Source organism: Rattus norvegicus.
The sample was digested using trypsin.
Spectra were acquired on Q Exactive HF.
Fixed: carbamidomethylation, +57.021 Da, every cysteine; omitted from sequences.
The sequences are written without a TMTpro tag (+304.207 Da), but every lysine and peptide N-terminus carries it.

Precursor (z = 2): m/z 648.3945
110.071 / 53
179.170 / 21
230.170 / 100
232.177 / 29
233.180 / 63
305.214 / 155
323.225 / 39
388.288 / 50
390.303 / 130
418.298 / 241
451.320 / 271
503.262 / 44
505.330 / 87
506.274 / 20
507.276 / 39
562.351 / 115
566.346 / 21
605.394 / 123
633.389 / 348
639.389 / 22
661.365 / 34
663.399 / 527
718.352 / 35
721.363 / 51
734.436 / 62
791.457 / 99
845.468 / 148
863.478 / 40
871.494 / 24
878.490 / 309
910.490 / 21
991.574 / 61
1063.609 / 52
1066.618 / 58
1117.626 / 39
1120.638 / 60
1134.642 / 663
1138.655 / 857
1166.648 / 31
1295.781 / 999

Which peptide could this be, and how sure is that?
ISGAPDK
Match confidence: very high, 99%
Other candidates: -

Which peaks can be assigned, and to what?
1295.781 [precursor], 663.399 [y3], 633.389 [b4], 878.490 [y6], 451.320 [y1], 418.298 [b1], 305.214 [whole tag], 845.468 [b6], 390.303 [a1], 605.394 [a4], 562.351 [b3], 791.457 [y5], 505.330 [b2], 734.436 [y4], 639.389 [precursor-H2O^2], 566.346 [y2]

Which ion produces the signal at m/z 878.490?
m/z 878.490 is identified as y6, representing the last 6 residues (SGAPDK), charge 1+.

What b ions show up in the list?
b1, b2, b3, b4 and b6.

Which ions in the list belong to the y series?
y1, y2, y3, y4, y5 and y6.